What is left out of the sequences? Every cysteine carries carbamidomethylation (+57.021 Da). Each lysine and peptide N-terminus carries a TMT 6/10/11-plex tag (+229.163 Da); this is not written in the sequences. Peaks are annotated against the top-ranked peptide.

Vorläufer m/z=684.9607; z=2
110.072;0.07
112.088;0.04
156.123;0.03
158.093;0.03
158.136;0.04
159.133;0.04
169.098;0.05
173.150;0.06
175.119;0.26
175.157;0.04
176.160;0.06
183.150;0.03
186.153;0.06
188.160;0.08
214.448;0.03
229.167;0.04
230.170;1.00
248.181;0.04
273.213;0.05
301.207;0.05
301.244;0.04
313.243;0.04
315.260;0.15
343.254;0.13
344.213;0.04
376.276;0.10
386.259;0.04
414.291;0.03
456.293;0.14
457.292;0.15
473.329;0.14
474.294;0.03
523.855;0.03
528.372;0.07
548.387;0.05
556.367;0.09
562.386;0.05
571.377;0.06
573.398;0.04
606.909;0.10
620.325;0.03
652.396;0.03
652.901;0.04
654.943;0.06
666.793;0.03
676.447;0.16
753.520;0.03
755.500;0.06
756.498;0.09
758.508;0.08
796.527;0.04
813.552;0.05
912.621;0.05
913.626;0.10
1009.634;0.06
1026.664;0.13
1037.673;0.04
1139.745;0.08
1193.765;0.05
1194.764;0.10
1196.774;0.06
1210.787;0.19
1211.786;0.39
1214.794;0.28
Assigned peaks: [(230.170, "intact tag"), (175.119, "y1"), (676.447, "parent-17^2"), (315.260, "a1"), (456.293, "y4"), (343.254, "b1"), (1026.664, "y7"), (913.626, "b4"), (556.367, "b3"), (528.372, "a3"), (571.377, "internal NVK"), (1009.634, "y7-17"), (562.386, "b6^2"), (912.621, "y6"), (813.552, "y5"), (112.088, "imm R-17"), (796.527, "y5-17"), (158.093, "y1-17")]
Hits:
1. LNVKPLAR | confident
Modifications: only the fixed ones
Calculated monoisotopic mass: 1367.9018 Da
Precursor mass error: +3.6 ppm
Intensity explained: 45%
Bond coverage: 6 of 7
Stretches of unproven order: P5-L6

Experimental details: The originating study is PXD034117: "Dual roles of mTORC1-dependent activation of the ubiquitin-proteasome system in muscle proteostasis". The sample under study is from Mus musculus. The sample: material: skeletal muscle. Peptides were produced with trypsin as the protease. The instrument used was Q Exactive HF.